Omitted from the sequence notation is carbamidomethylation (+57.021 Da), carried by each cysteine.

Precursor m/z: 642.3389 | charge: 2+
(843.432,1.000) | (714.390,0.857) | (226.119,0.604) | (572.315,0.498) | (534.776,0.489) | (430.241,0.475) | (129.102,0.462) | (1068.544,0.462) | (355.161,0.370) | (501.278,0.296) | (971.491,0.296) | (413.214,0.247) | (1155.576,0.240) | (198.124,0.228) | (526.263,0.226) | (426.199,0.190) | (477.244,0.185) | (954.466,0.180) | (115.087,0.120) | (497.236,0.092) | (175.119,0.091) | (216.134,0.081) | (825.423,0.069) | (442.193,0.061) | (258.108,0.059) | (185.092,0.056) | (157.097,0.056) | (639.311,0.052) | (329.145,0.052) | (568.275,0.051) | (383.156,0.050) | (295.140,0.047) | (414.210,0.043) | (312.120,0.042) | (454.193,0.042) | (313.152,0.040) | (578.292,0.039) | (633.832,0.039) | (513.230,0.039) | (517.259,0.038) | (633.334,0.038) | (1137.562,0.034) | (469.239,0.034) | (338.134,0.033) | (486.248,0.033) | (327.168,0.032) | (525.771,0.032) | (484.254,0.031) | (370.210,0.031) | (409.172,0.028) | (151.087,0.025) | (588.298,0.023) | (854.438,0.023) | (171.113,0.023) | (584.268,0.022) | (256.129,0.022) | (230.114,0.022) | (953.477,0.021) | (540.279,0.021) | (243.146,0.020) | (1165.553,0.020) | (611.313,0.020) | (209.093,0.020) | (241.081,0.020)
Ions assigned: 175.119 (y1 +R) | 430.241 (y4 +PGT) | 501.278 (y5 +A) | 572.315 (y6 +A) | 714.390 (y8 +AA) | 843.432 (y9 +E) | 971.491 (y10 +Q) | 486.248 (y10++) | 1068.544 (y11 +P) | 534.776 (y11++) | 1155.576 (y12 +S) | 578.292 (y12++) | 216.134 (b2 +KS) | 854.438 (b9) | 413.214 (y4-NH3) | 484.254 (y5-NH3) | 825.423 (y9-H2O) | 953.477 (y10-H2O) | 954.466 (y10-NH3) | 477.244 (y10-H2O++) | 525.771 (y11-H2O++) | 526.263 (y11-NH3++) | 1137.562 (y12-H2O) | 198.124 (b2-H2O) | 633.334 (precursor-H2O++) | 633.832 (precursor-NH3++) | 157.097 (int SP-CO) | 185.092 (int SP) | 226.119 (int PQ) | 230.114 (int QE-CO) | 256.129 (int PGT) | 258.108 (int QE) | 295.140 (int SPQ-H2O) | 313.152 (int SPQ) | 327.168 (int APGT) | 329.145 (int QEA) | 355.161 (int PQE) | 426.199 (int PQEA) | 442.193 (int SPQE) | 497.236 (int PQEAA) | 568.275 (int PQEAAA)
Best hit: KSPQEAAAAPGTR - secure, 99%
Modifications: none
Chemical formula: C53H90N18O19
Precursor mass error: +0.2 ppm
Intensity explained: 87%
Cleavages seen: 9 of 12
Residues whose order the peaks leave open: P10-T12

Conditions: Sample details: run type: standard. The technique used to fragment the peptides was HCD. Material: synthetic peptides.